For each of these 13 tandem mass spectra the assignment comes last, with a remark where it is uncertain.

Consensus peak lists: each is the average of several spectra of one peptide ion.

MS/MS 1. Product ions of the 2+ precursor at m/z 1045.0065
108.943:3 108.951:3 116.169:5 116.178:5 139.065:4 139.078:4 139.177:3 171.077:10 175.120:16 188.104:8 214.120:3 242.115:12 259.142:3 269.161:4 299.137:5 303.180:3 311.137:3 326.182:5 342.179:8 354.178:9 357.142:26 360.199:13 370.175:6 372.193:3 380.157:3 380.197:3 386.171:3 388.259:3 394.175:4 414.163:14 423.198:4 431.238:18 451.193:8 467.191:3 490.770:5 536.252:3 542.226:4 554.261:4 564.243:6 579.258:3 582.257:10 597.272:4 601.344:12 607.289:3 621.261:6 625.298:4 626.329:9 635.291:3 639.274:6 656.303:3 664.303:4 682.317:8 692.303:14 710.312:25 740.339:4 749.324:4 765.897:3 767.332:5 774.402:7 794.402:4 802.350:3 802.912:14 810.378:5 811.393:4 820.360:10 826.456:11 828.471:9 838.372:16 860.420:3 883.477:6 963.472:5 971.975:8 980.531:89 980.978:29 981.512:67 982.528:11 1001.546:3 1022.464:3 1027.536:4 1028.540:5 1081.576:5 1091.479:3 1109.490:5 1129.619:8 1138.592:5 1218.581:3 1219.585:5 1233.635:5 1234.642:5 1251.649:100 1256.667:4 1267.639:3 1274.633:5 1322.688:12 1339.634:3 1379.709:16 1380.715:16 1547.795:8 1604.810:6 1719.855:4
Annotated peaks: 175.120 -> y1, 303.180 -> y2, 360.199 -> y3, 431.238 -> y4, 601.344 -> y6, 826.456 -> y8, 883.477 -> y9, 980.531 -> y10, 1081.576 -> y11, 1138.592 -> y12, 1267.639 -> y13, 980.978 -> y22++, 354.178 -> b5, 1109.490 -> b14, 971.975 -> y22-H2O++, 451.193 -> b6-H2O, 1091.479 -> b14-H2O, 326.182 -> a5, 380.197 -> int. PGPQ
Suggested sequence: GAPGADGPAGAP[+31.9898]GTPGPQGIAGQR (99%)

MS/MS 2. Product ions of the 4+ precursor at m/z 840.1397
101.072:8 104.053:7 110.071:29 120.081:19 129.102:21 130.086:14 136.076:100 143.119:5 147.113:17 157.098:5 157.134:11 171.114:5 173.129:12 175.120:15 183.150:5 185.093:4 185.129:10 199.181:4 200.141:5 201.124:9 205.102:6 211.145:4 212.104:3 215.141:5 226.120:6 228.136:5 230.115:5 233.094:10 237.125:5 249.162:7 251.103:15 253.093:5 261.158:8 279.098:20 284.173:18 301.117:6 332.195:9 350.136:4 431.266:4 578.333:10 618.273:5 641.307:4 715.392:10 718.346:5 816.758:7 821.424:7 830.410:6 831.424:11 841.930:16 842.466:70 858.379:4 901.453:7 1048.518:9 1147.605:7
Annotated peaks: 147.113 -> y1, 261.158 -> y2, 332.195 -> y3, 431.266 -> y4, 578.333 -> y5, 715.392 -> y6, 830.410 -> y7, 901.453 -> y8, 1048.518 -> y9, 1147.605 -> y10, 279.098 -> b2, 350.136 -> b3, 129.102 -> y1-H2O, 130.086 -> y1-NH3, 251.103 -> a2, 143.119 -> int. VA-CO, 157.134 -> int. LA-CO, 171.114 -> int. VA, 173.129 -> int. TV-CO, 185.129 -> int. LA, 200.141 -> int. NI-CO, 201.124 -> int. TV, 212.104 -> int. TQ-H2O, 228.136 -> int. NI, 230.115 -> int. TQ, 253.093 -> int. DH, 301.117 -> int. DAN, 101.072 -> Imm-Q, 104.053 -> Imm-M, 110.071 -> Imm-H, 120.081 -> Imm-F, 136.076 -> Imm-Y
Suggested sequence: YDANNIYLATTYSETQNM[+15.9949]TVFADHFVANK (90%)

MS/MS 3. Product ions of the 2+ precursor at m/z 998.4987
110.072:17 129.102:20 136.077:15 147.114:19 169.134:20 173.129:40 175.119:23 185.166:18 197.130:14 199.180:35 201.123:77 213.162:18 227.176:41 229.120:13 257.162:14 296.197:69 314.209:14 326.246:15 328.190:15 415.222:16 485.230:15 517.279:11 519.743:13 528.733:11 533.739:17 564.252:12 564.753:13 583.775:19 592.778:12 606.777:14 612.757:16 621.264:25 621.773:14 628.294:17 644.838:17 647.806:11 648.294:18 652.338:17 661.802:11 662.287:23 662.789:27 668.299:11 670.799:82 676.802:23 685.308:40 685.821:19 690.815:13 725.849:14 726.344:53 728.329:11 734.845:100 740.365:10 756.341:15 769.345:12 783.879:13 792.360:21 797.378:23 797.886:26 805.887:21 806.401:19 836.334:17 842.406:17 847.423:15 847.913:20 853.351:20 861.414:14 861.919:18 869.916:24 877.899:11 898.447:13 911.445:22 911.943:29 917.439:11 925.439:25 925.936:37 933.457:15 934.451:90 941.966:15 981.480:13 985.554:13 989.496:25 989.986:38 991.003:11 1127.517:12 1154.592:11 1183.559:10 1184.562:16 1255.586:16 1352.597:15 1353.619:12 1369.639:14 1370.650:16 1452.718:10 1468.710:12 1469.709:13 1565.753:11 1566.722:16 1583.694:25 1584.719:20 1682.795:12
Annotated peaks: 1127.517 -> y9, 564.252 -> y9++, 1184.562 -> y10, 592.778 -> y10++, 1255.586 -> y11, 628.294 -> y11++, 1369.639 -> y12, 685.308 -> y12++, 1468.710 -> y13, 734.845 -> y13++, 1583.694 -> y14, 792.360 -> y14++, 1682.795 -> y15, 898.447 -> y16++, 941.966 -> y17++, 201.123 -> b2, 314.209 -> b3, 1352.597 -> y12-NH3, 676.802 -> y12-NH3++, 726.344 -> y13-NH3++, 1565.753 -> y14-H2O, 1566.722 -> y14-NH3, 783.879 -> y14-NH3++, 933.457 -> y17-NH3++, 296.197 -> b3-H2O, 173.129 -> a2, 989.496 -> precursor-H2O++, 989.986 -> precursor-NH3++, 328.190 -> int. IVD, 415.222 -> int. SIVD, 136.077 -> Imm-Y, 564.753 -> y9++ isotope, 685.821 -> y12++ isotope, 1353.619 -> y12-NH3 isotope, 1370.650 -> y12 isotope, 1469.709 -> y13 isotope, 1584.719 -> y14 isotope
Suggested sequence: LSIVDVNAGAQPLYNQQK with a potassium ion in place of a proton (+37.956 Da) (unlocalised) (99%)

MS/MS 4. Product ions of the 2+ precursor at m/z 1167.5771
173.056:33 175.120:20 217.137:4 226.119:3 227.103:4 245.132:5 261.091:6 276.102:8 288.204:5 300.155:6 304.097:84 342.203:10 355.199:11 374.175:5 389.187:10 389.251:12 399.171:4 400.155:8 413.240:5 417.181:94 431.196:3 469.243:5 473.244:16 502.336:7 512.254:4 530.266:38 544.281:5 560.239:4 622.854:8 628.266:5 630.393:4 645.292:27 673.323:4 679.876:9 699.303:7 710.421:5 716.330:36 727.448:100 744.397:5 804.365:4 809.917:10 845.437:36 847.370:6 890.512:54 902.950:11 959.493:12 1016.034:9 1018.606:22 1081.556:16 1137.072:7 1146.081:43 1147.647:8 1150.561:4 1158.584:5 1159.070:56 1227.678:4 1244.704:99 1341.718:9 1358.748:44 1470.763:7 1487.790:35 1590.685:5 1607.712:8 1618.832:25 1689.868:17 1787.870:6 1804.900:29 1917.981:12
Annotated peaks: 175.120 -> y1, 288.204 -> y2, 389.251 -> y3, 502.336 -> y4, 630.393 -> y5, 727.448 -> y6, 890.512 -> y7, 1018.606 -> y8, 1147.647 -> y9, 1244.704 -> y10, 622.854 -> y10++, 1358.748 -> y11, 679.876 -> y11++, 1487.790 -> y12, 744.397 -> y12++, 1618.832 -> y13, 809.917 -> y13++, 1689.868 -> y14, 845.437 -> y14++, 1804.900 -> y15, 902.950 -> y15++, 1917.981 -> y16, 959.493 -> y16++, 1016.034 -> y17++, 1081.556 -> y18++, 173.056 -> b1, 304.097 -> b2, 417.181 -> b3, 530.266 -> b4, 645.292 -> b5, 716.330 -> b6, 847.370 -> b7, 1607.712 -> b13, 804.365 -> b13++, 710.421 -> y6-NH3, 1227.678 -> y10-NH3, 1341.718 -> y11-NH3, 1470.763 -> y12-NH3, 1787.870 -> y15-NH3, 399.171 -> b3-H2O, 512.254 -> b4-H2O, 1590.685 -> b13-NH3, 276.102 -> a2, 389.187 -> a3, 1158.584 -> precursor-H2O++, 1159.070 -> precursor-NH3++, 217.137 -> int. ML-CO, 226.119 -> int. PQ, 227.103 -> int. PE, 245.132 -> int. ML, 261.091 -> int. ME, 300.155 -> int. LDA, 342.203 -> int. LLD, 355.199 -> int. PEK, 413.240 -> int. LLDA, 431.196 -> int. LDAM, 469.243 -> int. NPEK, 473.244 -> int. MLLD
Suggested sequence: [+43.0058]-EMLLDAMENPEKYPQLTIR (99%)

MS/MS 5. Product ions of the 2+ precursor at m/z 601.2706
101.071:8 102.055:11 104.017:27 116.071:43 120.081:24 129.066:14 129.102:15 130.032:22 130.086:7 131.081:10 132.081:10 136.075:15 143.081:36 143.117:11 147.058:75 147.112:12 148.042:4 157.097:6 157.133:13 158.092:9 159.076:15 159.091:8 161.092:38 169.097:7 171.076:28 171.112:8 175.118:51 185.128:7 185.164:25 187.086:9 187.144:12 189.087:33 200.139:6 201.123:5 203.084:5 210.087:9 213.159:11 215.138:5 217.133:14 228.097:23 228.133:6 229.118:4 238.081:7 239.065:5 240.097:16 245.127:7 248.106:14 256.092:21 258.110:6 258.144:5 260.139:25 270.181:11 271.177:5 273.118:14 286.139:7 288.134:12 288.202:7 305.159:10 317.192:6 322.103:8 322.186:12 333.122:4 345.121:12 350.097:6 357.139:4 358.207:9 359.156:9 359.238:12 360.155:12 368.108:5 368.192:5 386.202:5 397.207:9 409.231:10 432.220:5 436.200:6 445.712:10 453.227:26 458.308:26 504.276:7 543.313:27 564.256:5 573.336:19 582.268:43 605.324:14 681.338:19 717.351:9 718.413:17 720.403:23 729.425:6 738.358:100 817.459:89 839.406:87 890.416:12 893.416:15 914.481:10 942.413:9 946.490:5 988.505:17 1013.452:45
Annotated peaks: 175.118 -> y1, 322.186 -> y2, 453.227 -> y3, 582.268 -> y4, 681.338 -> y5, 738.358 -> y6, 839.406 -> y7, 942.413 -> y8, 159.076 -> b1, 158.092 -> y1-NH3, 305.159 -> y2-NH3, 436.200 -> y3-NH3, 564.256 -> y4-H2O, 345.121 -> b3-H2O, 131.081 -> a1, 258.144 -> int. TGV, 286.139 -> int. GVE, 360.155 -> int. VEM, 102.055 -> Imm-E, 120.081 -> Imm-F
Suggested sequence: [+71.0371]-STCTGVEMFR (99%)

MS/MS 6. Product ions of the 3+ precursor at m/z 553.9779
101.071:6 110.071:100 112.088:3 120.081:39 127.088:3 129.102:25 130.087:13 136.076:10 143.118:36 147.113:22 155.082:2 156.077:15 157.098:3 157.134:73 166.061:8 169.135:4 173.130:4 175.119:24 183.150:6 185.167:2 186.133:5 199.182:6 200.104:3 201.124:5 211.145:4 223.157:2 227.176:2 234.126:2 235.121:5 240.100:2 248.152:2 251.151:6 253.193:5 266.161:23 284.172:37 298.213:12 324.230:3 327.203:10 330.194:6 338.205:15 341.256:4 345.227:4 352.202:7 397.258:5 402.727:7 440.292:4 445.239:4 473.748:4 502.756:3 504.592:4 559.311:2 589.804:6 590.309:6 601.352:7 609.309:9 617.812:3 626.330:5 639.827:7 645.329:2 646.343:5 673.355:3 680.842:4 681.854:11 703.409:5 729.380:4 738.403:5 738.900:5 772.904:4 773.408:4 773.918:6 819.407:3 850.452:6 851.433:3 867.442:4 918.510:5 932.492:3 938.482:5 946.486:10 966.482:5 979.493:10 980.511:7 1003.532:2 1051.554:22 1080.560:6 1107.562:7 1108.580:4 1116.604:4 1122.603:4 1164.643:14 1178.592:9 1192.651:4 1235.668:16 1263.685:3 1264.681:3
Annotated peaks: 147.113 -> y1, 284.172 -> y2, 397.258 -> y3, 601.352 -> y5, 979.493 -> y9, 1107.562 -> y10, 1178.592 -> y11, 589.804 -> y11++, 646.343 -> y12++, 681.854 -> y13++, 738.403 -> y14++, 773.918 -> y15++, 298.213 -> b3, 946.486 -> b10, 1116.604 -> b12, 1263.685 -> b13, 129.102 -> y1-H2O, 130.087 -> y1-NH3, 266.161 -> y2-H2O, 673.355 -> y13-NH3++, 157.134 -> a2, 918.510 -> a10, 1235.668 -> a13, 200.104 -> int. AQ, 223.157 -> int. IH-CO, 251.151 -> int. IH, 101.071 -> Imm-Q, 110.071 -> Imm-H, 120.081 -> Imm-F, 590.309 -> y11++ isotope, 738.900 -> y14++ isotope, 980.511 -> y9 isotope, 1108.580 -> y10 isotope, 1264.681 -> b13 isotope
Suggested sequence: LAIALAQEGGIGFIHK and a sodium ion in place of a proton (+21.982 Da), position not fixed by the fragments (99%)

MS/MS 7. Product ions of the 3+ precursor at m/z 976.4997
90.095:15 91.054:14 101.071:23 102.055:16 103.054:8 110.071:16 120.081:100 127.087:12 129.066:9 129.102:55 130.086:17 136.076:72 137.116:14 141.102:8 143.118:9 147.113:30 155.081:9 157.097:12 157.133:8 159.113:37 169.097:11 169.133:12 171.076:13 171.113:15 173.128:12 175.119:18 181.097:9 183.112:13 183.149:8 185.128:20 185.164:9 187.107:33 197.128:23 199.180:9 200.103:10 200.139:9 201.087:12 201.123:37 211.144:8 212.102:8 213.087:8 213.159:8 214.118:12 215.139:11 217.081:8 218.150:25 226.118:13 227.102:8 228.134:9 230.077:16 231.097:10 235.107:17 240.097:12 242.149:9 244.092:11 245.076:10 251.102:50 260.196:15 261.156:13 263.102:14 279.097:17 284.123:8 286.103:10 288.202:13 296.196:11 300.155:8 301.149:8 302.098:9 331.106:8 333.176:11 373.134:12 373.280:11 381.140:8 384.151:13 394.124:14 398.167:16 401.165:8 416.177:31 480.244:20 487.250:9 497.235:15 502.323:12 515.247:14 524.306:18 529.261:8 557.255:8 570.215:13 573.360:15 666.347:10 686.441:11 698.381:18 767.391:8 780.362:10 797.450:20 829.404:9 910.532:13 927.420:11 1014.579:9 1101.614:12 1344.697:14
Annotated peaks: 147.113 -> y1, 260.196 -> y2, 373.280 -> y3, 502.323 -> y4, 573.360 -> y5, 686.441 -> y6, 1014.579 -> y9, 1101.614 -> y10, 1344.697 -> y13, 187.107 -> b2, 301.149 -> b3, 416.177 -> b4, 515.247 -> b5, 129.102 -> y1-H2O, 130.086 -> y1-NH3, 169.097 -> b2-H2O, 284.123 -> b3-NH3, 398.167 -> b4-H2O, 497.235 -> b5-H2O, 159.113 -> a2, 487.250 -> a5, 244.092 -> int. GDA, 373.134 -> int. DEQ, 401.165 -> int. DIGD, 101.071 -> Imm-Q, 102.055 -> Imm-E
Suggested sequence: SVNDVK[+43.0058]ADEQILDIGDASAQELAEILK (99%)

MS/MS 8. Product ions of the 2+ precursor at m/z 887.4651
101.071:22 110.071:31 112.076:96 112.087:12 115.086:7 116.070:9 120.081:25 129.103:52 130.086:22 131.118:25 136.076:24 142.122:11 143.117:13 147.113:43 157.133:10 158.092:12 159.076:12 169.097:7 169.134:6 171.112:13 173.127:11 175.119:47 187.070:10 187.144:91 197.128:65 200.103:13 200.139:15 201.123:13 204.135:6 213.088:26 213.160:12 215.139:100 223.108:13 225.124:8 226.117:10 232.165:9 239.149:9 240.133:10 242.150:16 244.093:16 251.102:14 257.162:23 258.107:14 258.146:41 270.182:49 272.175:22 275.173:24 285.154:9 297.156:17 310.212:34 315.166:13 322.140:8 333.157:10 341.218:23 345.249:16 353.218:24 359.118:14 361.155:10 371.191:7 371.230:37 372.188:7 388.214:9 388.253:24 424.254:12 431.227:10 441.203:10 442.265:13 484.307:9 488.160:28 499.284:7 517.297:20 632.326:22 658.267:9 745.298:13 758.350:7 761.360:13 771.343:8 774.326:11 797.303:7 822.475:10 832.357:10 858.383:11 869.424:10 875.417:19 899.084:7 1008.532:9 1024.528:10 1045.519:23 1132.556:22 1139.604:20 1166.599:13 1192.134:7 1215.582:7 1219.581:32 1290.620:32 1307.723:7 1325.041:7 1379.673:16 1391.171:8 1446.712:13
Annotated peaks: 147.113 -> y1, 275.173 -> y2, 388.253 -> y3, 517.297 -> y4, 632.326 -> y5, 761.360 -> y6, 875.417 -> y7, 1045.519 -> y9, 1132.556 -> y10, 1219.581 -> y11, 1290.620 -> y12, 1446.712 -> y13, 215.139 -> b2, 484.307 -> b4, 129.103 -> y1-H2O, 130.086 -> y1-NH3, 257.162 -> y2-H2O, 258.146 -> y2-NH3, 371.230 -> y3-NH3, 499.284 -> y4-H2O, 858.383 -> y7-NH3, 197.128 -> b2-H2O, 310.212 -> b3-H2O, 187.144 -> a2, 285.154 -> int. GLN, 297.156 -> int. K[+27.9949]AS-H2O, 315.166 -> int. K[+27.9949]AS, 341.218 -> int. IK[+27.9949]A, 359.118 -> int. NED, 371.191 -> int. EIQ, 372.188 -> int. SGLN, 442.265 -> int. TIK[+27.9949]A, 488.160 -> int. NEDE, 101.071 -> Imm-Q
Suggested sequence: ITIK[+27.9949]ASSGLNEDEIQK (99%)

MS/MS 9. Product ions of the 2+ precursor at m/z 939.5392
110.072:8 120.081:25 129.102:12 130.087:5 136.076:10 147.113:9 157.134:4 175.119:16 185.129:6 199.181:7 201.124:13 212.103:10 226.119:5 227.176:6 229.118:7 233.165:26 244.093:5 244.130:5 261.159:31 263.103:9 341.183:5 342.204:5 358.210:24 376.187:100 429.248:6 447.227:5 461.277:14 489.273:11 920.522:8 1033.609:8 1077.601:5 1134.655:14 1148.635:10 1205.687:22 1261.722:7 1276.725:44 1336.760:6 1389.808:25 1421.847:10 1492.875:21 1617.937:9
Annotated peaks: 920.522 -> y9, 1033.609 -> y10, 1134.655 -> y11, 1205.687 -> y12, 1276.725 -> y13, 1389.808 -> y14, 1617.937 -> y16, 261.159 -> b2, 376.187 -> b3, 489.273 -> b4, 233.165 -> a2, 461.277 -> a4, 157.134 -> int. IA-CO, 185.129 -> int. IA, 199.181 -> int. II-CO, 201.124 -> int. IS, 212.103 -> int. PN, 226.119 -> int. AAT-H2O, 227.176 -> int. II, 229.118 -> int. DI, 244.130 -> int. AAT, 263.103 -> int. FD, 342.204 -> int. DII, 120.081 -> Imm-F
Suggested sequence: LFDIIAATISVLGIAPNK + a sodium ion in place of a proton (+21.982 Da) (site open) (90%)

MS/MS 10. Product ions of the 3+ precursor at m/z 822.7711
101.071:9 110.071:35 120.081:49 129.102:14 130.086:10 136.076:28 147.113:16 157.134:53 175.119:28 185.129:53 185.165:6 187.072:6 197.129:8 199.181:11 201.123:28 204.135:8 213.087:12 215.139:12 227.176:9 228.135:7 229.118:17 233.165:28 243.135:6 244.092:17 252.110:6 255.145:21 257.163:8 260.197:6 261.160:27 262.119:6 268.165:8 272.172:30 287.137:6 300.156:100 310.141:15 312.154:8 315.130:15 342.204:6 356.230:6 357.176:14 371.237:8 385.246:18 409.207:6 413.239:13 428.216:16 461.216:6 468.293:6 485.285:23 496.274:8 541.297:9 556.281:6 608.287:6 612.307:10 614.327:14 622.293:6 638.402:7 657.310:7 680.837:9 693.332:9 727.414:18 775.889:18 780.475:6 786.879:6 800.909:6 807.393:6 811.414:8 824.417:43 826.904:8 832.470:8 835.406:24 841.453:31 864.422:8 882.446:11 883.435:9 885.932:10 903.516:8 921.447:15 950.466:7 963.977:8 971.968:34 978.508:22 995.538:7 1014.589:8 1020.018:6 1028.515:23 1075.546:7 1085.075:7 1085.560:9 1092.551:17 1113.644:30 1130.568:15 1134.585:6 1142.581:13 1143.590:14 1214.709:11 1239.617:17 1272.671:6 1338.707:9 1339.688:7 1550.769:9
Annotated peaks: 147.113 -> y1, 204.135 -> y2, 612.307 -> y6, 811.414 -> y8, 882.446 -> y9, 995.538 -> y10, 1143.590 -> y11, 185.129 -> b2, 300.156 -> b3, 428.216 -> b4, 541.297 -> b5, 129.102 -> y1-H2O, 130.086 -> y1-NH3, 864.422 -> y9-H2O, 978.508 -> y10-NH3, 1075.546 -> y22-NH3++, 157.134 -> a2, 228.135 -> int. GGI, 287.137 -> int. ANT, 315.130 -> int. ADQ, 357.176 -> int. DQL, 101.071 -> Imm-Q, 110.071 -> Imm-H, 120.081 -> Imm-F, 883.435 -> y9 isotope
Suggested sequence: IADQLIVGGGIANTF[+0.9840]IAAQGHDVGK (90%)

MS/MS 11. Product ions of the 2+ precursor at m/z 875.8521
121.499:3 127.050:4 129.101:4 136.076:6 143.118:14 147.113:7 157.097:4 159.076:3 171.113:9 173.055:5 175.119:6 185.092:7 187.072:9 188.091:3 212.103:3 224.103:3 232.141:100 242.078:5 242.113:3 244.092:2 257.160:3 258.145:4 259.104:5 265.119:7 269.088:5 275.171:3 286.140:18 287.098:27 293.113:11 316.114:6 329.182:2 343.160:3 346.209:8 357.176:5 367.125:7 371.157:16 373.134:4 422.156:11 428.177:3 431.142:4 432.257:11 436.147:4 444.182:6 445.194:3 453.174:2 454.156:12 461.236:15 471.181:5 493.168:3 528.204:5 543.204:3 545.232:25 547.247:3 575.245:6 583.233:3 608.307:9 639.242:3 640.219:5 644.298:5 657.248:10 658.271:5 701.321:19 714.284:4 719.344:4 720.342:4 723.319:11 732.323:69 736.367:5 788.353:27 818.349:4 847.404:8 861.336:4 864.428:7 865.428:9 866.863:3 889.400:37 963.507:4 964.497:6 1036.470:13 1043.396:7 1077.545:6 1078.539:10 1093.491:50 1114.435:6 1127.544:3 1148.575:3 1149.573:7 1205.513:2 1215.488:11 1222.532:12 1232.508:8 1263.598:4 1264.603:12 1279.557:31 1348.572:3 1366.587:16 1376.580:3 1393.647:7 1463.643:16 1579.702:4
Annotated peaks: 147.113 -> y1, 293.113 -> b2, 422.156 -> b3, 129.101 -> y1-H2O, 265.119 -> a2, 866.863 -> precursor-H2O++, 136.076 -> Imm-Y
Suggested sequence: YEEITASC[+58.0055]SC[+58.0055]GNVMK (60%) / something else (40%)

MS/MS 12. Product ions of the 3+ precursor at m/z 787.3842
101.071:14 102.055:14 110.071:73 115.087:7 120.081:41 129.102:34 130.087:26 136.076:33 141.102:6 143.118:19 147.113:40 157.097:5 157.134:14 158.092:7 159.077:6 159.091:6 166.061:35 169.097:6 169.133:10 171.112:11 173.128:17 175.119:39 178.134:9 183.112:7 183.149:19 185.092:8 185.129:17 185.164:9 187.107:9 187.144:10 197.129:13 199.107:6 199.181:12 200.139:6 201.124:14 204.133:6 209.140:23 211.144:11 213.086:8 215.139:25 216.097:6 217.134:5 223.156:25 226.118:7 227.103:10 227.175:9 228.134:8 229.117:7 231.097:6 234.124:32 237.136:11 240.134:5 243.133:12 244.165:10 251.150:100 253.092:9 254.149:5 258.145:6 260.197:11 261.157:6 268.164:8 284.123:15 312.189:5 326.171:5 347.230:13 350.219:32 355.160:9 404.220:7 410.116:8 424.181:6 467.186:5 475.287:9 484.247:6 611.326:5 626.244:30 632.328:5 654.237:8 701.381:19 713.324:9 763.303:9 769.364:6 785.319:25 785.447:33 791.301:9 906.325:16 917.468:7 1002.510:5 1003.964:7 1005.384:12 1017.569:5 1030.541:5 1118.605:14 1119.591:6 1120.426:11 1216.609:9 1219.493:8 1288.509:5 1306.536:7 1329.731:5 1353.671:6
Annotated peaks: 147.113 -> y1, 260.197 -> y2, 347.230 -> y3, 475.287 -> y5, 701.381 -> y7, 1002.510 -> y10, 1216.609 -> y12, 1353.671 -> y13, 251.150 -> b2, 350.219 -> b3, 129.102 -> y1-H2O, 130.087 -> y1-NH3, 201.124 -> y4-NH3++, 223.156 -> a2, 216.097 -> int. GAS, 284.123 -> int. PEG, 355.160 -> int. PEGA, 467.186 -> int. HDVD, 102.055 -> Imm-E, 110.071 -> Imm-H, 120.081 -> Imm-F, 136.076 -> Imm-Y
Suggested sequence: LHVPFYCFHDVDVSPEGASLK (99%)

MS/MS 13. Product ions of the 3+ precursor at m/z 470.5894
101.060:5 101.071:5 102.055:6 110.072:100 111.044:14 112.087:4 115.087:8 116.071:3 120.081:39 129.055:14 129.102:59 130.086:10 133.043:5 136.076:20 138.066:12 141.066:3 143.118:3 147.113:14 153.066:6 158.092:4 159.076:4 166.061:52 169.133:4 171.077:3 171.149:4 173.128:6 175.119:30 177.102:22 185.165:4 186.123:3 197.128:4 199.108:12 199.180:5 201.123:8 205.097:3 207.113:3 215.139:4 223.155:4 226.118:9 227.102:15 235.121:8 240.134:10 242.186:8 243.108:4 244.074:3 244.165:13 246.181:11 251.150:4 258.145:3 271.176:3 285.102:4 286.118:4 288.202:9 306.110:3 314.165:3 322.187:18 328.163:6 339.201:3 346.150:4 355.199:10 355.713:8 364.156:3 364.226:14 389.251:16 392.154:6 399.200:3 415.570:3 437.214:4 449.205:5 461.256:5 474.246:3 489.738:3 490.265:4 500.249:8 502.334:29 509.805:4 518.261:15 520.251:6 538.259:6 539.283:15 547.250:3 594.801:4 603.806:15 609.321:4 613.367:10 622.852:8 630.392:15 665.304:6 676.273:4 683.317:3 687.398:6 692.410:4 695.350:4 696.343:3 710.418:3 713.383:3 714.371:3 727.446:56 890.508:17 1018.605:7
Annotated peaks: 175.119 -> y1, 288.202 -> y2, 389.251 -> y3, 502.334 -> y4, 630.392 -> y5, 727.446 -> y6, 364.226 -> y6++, 890.508 -> y7, 1018.605 -> y8, 509.805 -> y8++, 622.852 -> y10++, 415.570 -> y10+++, 166.061 -> b1, 392.154 -> b3, 520.251 -> b4, 683.317 -> b5, 158.092 -> y1-NH3, 271.176 -> y2-NH3, 186.123 -> y3-H2O++, 613.367 -> y5-NH3, 710.418 -> y6-NH3, 355.713 -> y6-NH3++, 665.304 -> b5-H2O, 609.321 -> b10-H2O++, 138.066 -> a1, 235.121 -> a2, 197.128 -> int. LT-H2O, 199.108 -> int. PE-CO, 215.139 -> int. LT, 226.118 -> int. PQ, 227.102 -> int. PE, 240.134 -> int. EK-H2O, 258.145 -> int. EK, 339.201 -> int. PQL, 355.199 -> int. PEK, 518.261 -> int. PEKY, 101.071 -> Imm-Q, 102.055 -> Imm-E, 110.072 -> Imm-H, 112.087 -> Imm-R-NH3, 136.076 -> Imm-Y
Suggested sequence: [+27.9949]-HPEKYPQLTIR (90%) / HPEK[+27.9949]YPQLTIR (5%)
The peaks do not settle the modification site.

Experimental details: Origin (species): Escherichia coli. Precursor fragmentation: HCD.